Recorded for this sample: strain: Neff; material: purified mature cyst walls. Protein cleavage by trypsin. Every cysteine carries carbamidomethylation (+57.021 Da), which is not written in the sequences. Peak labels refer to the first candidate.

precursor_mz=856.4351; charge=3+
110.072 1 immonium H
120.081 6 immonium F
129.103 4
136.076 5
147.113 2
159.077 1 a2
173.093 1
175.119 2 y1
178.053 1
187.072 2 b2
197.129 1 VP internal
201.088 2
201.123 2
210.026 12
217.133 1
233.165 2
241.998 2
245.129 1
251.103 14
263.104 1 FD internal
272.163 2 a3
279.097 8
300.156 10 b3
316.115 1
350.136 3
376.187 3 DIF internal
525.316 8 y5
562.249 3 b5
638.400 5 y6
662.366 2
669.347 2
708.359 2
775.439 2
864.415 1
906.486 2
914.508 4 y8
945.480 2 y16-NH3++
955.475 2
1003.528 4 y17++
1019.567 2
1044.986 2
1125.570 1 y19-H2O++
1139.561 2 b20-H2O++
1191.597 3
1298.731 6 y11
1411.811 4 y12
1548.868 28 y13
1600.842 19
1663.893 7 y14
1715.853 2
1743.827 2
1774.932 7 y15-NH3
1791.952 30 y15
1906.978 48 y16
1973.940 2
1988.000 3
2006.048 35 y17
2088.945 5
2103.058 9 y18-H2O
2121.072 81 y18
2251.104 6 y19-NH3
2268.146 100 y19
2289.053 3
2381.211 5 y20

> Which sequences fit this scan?
ADIFDVDQDHLRVEFELPGVPR
Estimated probability: 99%
Not ruled out: none in contention

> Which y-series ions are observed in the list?
y1, y5, y6, y8, y11, y12, y13, y14, y15, y16, y17, y18, y19 and y20.

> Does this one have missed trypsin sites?
Count: 1. Location: after R12.